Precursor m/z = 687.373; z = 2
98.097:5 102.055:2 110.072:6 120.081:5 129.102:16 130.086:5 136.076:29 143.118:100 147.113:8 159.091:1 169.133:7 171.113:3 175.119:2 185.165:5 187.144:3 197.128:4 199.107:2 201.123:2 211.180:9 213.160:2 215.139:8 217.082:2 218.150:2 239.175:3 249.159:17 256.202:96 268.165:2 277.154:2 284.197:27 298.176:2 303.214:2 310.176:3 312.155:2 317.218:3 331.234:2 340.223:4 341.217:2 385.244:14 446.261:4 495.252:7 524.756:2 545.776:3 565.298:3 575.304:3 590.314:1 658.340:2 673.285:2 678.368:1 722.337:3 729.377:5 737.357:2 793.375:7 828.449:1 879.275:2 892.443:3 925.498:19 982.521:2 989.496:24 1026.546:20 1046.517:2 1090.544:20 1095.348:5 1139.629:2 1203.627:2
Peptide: (cam)-LITPVAM(ox)EEGLK [90%]
Modified residues: carbamidomethylation on the N-terminus and oxidation on M7 | Chemical formula: C60H104N14O20S | Calculated mass: 1372.7272 Da | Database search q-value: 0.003 | From protein: Elongation factor Tu (tuf, A3DJ00) | Location: 369-380 | Species: Acetivibrio thermocellus | Observed mass: 1372.731 Da | Order taken from the database: G10-L11
Peak annotations:
98.097 5 ?
102.055 2 imm E
110.072 6 ?
120.081 5 ?
129.102 16 y1-H2O
130.086 5 y1-NH3
136.076 29 ?
143.118 100 a1
147.113 8 y1
159.091 1 ?
169.133 7 internal PV-CO
171.113 3 b1
175.119 2 ?
185.165 5 ?
187.144 3 internal IT-CO
197.128 4 internal PV
199.107 2 internal TP
201.123 2 ?
211.180 9 ?
213.160 2 ?
215.139 8 internal IT
217.082 2 ?
218.150 2 ?
239.175 3 ?
249.159 17 ?
256.202 96 a2
268.165 2 internal PVA
277.154 2 ?
284.197 27 b2
298.176 2 internal TPV
303.214 2 ?
310.176 3 ?
312.155 2 ?
317.218 3 y3
331.234 2 ?
340.223 4 ?
341.217 2 ?
385.244 14 b3
446.261 4 y4
495.252 7 y9(2+)
524.756 2 ?
545.776 3 y10(2+)
565.298 3 ?
575.304 3 y5
590.314 1 ?
658.340 2 y6-CH4SO
673.285 2 internal PVAM(ox)EE
678.368 1 p-H2O(2+)
722.337 3 y6
729.377 5 y7-CH4SO
737.357 2 ?
793.375 7 y7
828.449 1 y8-CH4SO
879.275 2 ?
892.443 3 y8
925.498 19 y9-CH4SO
982.521 2 ?
989.496 24 y9
1026.546 20 y10-CH4SO
1046.517 2 ?
1090.544 20 y10
1095.348 5 ?
1139.629 2 y11-CH4SO
1203.627 2 y11

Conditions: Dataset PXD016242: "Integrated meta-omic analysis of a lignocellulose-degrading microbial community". Conditions of this sample: organism: SEM1b microbial consortium (Ruminiclostridium thermocellum, Coprothermobacter proteolyticus, Methanothermobacter thermautotrophicus and others); material: cells from culture; medium: spruce cellulose medium; time: 23 h. Protein cleavage by trypsin. Instrument: Q Exactive, HCD.